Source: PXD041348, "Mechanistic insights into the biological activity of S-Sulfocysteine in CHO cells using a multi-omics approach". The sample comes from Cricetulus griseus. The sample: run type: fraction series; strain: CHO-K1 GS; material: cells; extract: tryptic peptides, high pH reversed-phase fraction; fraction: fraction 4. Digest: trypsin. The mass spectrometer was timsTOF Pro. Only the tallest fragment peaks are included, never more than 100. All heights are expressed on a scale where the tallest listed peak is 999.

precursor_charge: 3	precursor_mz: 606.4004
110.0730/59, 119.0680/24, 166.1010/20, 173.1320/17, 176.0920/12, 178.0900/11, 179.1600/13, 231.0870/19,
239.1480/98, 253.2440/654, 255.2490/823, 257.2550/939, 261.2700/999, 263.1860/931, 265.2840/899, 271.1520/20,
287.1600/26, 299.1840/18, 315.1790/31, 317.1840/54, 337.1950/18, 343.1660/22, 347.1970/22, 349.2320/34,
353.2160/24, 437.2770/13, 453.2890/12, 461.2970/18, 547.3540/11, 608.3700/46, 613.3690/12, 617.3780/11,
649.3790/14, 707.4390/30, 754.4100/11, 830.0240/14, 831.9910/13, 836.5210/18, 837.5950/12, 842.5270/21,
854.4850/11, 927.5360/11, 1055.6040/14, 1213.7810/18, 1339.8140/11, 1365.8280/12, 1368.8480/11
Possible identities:
- [TMTpro]-GVFVLNK[TMTpro]K[TMTpro], probability 0.90
Mods: a TMTpro tag on the N-terminus, a TMTpro tag on K7 and a TMTpro tag on K8
Molecular formula: C67[13C]21H148N14[15N]6O19
Share of listed intensity explained: 2%
Cleavages seen: 3 of 7
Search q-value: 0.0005
Measured neutral mass: 1816.179 Da
Order not shown by the fragments: G1-V2, L5-K8
Interpreted peaks: {"b_2": 461.2970, "b_3": 608.3700, "b_4": 707.4390, "y_4-NH3^2": 547.3540}